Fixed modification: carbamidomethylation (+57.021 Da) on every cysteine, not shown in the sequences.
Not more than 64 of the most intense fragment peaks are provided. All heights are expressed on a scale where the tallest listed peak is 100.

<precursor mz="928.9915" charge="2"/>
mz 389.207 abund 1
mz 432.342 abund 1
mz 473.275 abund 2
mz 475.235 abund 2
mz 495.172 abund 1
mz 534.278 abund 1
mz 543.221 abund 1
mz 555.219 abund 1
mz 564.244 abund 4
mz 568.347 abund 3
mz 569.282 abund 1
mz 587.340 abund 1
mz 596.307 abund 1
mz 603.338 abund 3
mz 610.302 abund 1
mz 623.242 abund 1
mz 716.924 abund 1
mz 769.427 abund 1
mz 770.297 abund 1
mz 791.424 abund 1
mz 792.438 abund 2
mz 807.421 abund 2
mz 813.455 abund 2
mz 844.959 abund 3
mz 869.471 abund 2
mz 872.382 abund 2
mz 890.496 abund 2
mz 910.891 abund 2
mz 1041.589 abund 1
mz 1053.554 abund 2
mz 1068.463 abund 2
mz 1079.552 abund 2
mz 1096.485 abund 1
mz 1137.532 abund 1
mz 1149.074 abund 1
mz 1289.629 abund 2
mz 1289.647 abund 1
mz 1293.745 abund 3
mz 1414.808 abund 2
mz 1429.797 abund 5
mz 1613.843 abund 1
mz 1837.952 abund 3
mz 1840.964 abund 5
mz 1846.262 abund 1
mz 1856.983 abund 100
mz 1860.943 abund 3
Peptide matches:
1) APEEHPTLLTEAPLNPK, probability 60%
2) none of these, probability 40%
Neutral mass: 1855.968 Da
Assigned peaks:
* 1856.983 = prec
* 564.244 = b5
* 568.347 = y5
* 844.959 = y15 2+
* 1293.745 = y12
* 1289.629 = b12
* 807.421 = b15 2+
* 869.471 = y8
* 1613.843 = b15

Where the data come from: Organism of origin: Homo sapiens. Protease: trypsin. Mass spectrometer: timsTOF Pro. The software merged each recognised isotope cluster into one peak at charge 1.